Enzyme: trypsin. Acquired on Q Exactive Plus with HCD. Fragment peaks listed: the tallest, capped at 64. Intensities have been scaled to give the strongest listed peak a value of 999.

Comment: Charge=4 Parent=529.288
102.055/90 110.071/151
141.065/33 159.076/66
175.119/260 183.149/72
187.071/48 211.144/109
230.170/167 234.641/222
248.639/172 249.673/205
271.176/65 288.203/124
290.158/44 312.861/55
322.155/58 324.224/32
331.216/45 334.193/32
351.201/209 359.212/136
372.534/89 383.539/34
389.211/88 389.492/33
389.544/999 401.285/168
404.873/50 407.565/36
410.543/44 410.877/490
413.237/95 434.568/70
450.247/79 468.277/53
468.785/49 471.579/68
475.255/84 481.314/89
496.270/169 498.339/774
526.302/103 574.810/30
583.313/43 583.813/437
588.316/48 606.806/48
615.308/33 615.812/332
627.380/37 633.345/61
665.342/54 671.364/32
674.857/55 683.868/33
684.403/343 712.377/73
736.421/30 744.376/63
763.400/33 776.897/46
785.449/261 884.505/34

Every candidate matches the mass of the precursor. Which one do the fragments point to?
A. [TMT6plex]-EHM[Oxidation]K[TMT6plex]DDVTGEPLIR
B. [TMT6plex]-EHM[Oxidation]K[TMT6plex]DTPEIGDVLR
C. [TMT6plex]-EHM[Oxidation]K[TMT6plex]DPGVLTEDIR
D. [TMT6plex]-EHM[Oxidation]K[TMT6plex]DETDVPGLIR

A

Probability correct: 0.99
Assigned peaks:
mz,ion
175.119,y1
288.203,y2
401.285,y3
498.339,y4
249.673,y4²⁺
627.380,y5
684.403,y6
785.449,y7
736.421,y11²⁺
359.212,b1
496.270,b2
248.639,b2²⁺
322.155,b3²⁺
334.193,b4³⁺
372.534,b5³⁺
615.812,b6²⁺
410.877,b6³⁺
665.342,b7²⁺
744.376,b9²⁺
271.176,y2-NH3
481.314,y4-NH3
606.806,b6-H2O²⁺
331.216,a1
468.277,a2
615.308,a3
141.065,internal TG-H2O
159.076,internal TG
183.149,internal PL-CO
187.071,internal GE
211.144,internal PL
324.224,internal PLI
588.316,internal K[TMT6plex]DD
102.055,immonium E
110.071,immonium H
230.170,cleaved tag